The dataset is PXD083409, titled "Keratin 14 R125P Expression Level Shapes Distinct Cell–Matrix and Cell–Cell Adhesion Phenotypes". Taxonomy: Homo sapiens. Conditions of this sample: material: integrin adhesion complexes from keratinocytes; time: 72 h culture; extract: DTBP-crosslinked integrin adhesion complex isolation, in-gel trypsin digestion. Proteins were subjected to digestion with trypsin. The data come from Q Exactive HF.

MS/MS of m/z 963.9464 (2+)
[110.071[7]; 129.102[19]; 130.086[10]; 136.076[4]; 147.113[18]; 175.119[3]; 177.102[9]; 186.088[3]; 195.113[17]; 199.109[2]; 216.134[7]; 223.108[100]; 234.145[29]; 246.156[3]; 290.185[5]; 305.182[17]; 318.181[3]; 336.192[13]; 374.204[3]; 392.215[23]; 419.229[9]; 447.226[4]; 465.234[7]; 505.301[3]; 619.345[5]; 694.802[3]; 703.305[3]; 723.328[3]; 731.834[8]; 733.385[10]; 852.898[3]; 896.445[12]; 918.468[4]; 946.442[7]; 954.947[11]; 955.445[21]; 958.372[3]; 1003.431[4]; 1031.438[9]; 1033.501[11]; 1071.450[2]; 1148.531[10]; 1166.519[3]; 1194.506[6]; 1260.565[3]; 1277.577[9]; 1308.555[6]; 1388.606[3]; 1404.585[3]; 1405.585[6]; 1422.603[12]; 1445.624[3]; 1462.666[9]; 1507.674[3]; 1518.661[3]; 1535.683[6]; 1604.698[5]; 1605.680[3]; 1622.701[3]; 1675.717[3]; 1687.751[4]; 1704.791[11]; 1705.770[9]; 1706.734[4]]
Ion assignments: nothing assigned
Rank 1: not identified
Neutral mass: 1925.878 Da